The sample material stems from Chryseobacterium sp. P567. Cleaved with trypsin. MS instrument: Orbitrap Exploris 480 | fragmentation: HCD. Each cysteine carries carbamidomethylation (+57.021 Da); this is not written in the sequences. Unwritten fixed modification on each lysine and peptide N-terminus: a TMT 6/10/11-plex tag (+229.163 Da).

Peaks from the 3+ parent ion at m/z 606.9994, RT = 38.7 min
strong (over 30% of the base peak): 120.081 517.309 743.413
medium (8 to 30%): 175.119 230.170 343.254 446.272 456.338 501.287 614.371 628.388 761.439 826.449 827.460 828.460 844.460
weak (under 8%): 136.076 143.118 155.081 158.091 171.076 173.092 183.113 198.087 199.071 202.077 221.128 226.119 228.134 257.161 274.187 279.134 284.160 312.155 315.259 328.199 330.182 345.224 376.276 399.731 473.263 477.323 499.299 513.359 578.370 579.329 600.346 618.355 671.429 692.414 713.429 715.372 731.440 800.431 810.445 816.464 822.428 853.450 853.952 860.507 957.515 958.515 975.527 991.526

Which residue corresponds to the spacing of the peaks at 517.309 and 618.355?
The step is 101.046; threonine (T) has residue mass 101.048 and matches it.

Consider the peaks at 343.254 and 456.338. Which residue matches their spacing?
The spacing of 113.084 matches leucine or isoleucine (L/I), whose residue mass is 113.084.

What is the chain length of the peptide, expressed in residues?
The peptide is 15 residues long.

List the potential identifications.
ILGDDTFN(-17.03)LTATAVR (0.90)

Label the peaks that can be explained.
  175.119 y(1)
  274.187 y(2)
  345.224 y(3)
  446.272 y(4)
  517.309 y(5)
  618.355 y(6)
  731.440 y(7)
  828.460 y(8)
  975.527 y(9)
  343.254 b(1)
  456.338 b(2)
  513.359 b(3)
  628.388 b(4)
  743.413 b(5)
  844.460 b(6)
  991.526 b(7)
  158.091 y(1)-NH3
  257.161 y(2)-NH3
  328.199 y(3)-NH3
  499.299 y(5)-H2O
  600.346 y(6)-H2O
  713.429 y(7)-H2O
  810.445 y(8)-H2O
  957.515 y(9)-H2O
  826.449 b(6)-H2O
  315.259 a(1)
  816.464 a(6)
  155.081 internal TA-H2O
  173.092 internal TA
  312.155 internal N(-17.03)LT
  120.081 immonium F
  230.170 tag ion
  827.460 b(6)-H2O isotope
  958.515 y(9)-H2O isotope

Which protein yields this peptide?
Aspartate-semialdehyde dehydrogenase (asd, A0AAD0YXN7, Chryseobacterium indologenes), residues 214 to 228 (shared; other genes: 1).

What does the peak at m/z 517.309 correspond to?
The ion observed at m/z 517.309 is y(5). It represents the last 5 residues (ATAVR), charge 1+.

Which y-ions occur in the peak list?
y1, y2, y3, y4, y5, y6, y7, y8 and y9.